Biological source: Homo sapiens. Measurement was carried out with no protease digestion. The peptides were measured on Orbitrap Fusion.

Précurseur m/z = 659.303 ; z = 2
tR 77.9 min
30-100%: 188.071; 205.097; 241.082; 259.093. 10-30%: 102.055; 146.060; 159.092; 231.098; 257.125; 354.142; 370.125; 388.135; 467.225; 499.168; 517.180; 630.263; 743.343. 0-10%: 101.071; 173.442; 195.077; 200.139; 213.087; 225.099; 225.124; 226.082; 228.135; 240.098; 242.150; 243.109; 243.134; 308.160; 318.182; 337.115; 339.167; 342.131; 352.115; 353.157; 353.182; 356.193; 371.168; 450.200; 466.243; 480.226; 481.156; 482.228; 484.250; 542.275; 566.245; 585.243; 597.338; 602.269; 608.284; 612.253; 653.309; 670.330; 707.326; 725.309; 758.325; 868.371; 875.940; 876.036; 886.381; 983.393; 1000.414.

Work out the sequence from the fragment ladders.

From precursor m/z 659.303 and charge 2+, the neutral mass comes to 1316.591 Da.

From the N-terminus, the b series, with one proton (1.007) as its origin:
b2 259.093: +258.086 = possibly E + E
b3 388.135: +129.042 = E
b4 517.180: +129.045 = E
b5 630.263: +113.083 = L/I
b6 758.325: +128.062 = Q
b7 886.381: +128.056 = Q
b8 1000.414: +114.033 = N
From the final b ion to the full peptide (MH+, water subtracted): 299.17 = a gap (could be L/I + W, in either order)

So far the sequence reads [258.086]EELQQN[299.17], with masses in place of the unread parts. L stands for leucine or isoleucine, which have the same mass.

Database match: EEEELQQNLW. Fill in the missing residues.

258.086 Da is EE, whose residues add up to 258.085.
299.17 Da is LW, whose residues add up to 299.163.
The whole peptide comes to 1316.588 Da, against 1316.591 measured.

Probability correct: 99%
Explained peaks: imm. Q (101.071) | a1+ (102.055) | imm. W (159.092) | internal NL-CO (200.139) | y1+ (205.097) | internal EL-H2O (225.124) | internal NL (228.135) | a2+ (231.098) | b2-H2O+ (241.082) | internal LQ (242.150) | internal QN (243.109) | internal EL (243.134) | internal QQ (257.125) | b2+ (259.093) | y2+ (318.182) | internal QNL (356.193) | b3-H2O+ (370.125) | internal QQN (371.168) | b3+ (388.135) | internal LQQN (484.250) | b4-H2O+ (499.168) | b4+ (517.180) | y4-H2O+ (542.275) | a5+ (602.269) | b5-H2O+ (612.253) | b5+ (630.263) | b6+ (758.325) | b7-H2O+ (868.371) | b7+ (886.381) | b8-NH3+ (983.393) | b8+ (1000.414)